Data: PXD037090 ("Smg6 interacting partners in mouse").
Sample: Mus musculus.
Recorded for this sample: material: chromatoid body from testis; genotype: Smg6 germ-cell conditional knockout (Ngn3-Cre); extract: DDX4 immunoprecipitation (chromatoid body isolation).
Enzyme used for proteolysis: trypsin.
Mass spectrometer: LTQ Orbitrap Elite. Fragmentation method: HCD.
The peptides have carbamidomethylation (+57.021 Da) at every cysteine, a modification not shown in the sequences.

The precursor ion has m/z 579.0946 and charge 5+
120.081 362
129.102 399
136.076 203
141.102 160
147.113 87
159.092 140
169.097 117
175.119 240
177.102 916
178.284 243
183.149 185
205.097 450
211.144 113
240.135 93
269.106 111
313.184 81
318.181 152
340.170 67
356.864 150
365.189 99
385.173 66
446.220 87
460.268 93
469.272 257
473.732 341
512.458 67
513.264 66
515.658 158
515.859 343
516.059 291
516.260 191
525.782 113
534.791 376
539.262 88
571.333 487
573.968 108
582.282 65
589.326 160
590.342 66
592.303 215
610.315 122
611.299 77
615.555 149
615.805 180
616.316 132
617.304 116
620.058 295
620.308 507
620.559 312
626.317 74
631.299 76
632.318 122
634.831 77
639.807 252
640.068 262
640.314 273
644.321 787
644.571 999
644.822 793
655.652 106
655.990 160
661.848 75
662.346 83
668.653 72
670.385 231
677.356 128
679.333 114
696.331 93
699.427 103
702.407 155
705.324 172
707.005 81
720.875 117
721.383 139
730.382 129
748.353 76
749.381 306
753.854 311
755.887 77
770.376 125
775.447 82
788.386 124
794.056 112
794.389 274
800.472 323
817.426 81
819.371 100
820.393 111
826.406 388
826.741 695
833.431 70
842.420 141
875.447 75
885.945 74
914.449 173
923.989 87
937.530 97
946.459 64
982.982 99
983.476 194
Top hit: GFLPPASEKHGSWGSGLDMHTKPWIR (99%)
Modifications: none
Calculated mass: 2890.4337 Da
Error: +1.0 ppm
Matched intensity: 45%
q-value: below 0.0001
Organism: Mus musculus
Measured neutral mass: 2890.437 Da
Order not fixed by the main ion series: G1-F2, S7-K9, G16-L17, P23-I25
Fragment annotation: y1 = 175.119, y4 = 571.333, y5 = 699.427, y6 = 800.472, y7 = 937.530, y7++ = 469.272, y7+++ = 313.184, y8++ = 534.791, y8+++ = 356.864, y9++ = 592.303, y11++ = 677.356, y12++ = 720.875, y13++ = 749.381, y14++ = 842.420, y15++ = 885.945, y16++ = 914.449, y17++ = 982.982, y17+++ = 655.652, y20+++ = 770.376, y21+++ = 794.056, y22+++ = 826.406, y23^5 = 515.658, b2 = 205.097, b3 = 318.181, y7-H2O++ = 460.268, y8-H2O++ = 525.782, a2 = 177.102, int(PASE) = 385.173, int(PASEK) = 513.264, int(PPASEK) = 610.315, immonium F = 120.081, immonium W = 159.092, y23^5 isotope = 515.859, y23^5 2nd isotope = 516.059, y23^5 3rd isotope = 516.260, y17+++ isotope = 655.990, y12++ isotope = 721.383, y21+++ isotope = 794.389, y22+++ isotope = 826.741, y17++ isotope = 983.476